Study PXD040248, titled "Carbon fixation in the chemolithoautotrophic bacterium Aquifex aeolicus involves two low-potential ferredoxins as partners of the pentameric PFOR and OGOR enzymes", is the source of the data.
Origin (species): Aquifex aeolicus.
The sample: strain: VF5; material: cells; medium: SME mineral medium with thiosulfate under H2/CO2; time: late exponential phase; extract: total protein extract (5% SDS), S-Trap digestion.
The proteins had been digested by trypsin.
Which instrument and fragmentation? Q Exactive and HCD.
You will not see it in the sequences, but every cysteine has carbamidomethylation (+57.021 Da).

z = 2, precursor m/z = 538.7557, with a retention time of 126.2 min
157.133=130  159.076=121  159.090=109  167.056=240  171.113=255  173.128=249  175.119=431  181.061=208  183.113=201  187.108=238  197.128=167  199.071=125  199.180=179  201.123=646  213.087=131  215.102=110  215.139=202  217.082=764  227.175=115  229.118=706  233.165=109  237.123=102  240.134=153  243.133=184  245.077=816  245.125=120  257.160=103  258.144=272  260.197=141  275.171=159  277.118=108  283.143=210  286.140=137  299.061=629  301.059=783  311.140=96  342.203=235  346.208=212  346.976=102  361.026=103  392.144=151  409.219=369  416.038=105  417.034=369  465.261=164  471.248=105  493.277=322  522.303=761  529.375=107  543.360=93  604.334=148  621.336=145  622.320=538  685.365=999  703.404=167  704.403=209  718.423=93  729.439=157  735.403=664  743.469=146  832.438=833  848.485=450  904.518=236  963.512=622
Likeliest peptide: DEFYLFSR
Posterior probability: 99%
PTMs: none; Molecular formula: C51H69N11O15; Mass error: -0.6 ppm; Backbone bonds with an ion: 5 of 7; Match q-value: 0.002; Neutral mass: 1075.497 Da; Cleavage: one end was not made by the enzyme; Residues the ladder does not order: D1-E2, F6-S7
Marked peaks: {"y1": 175.119, "a2": 217.082, "b2": 245.077, "y2-NH3": 245.125, "b3": 392.144, "y3": 409.219, "y4": 522.303, "y5": 685.365, "y6": 832.438}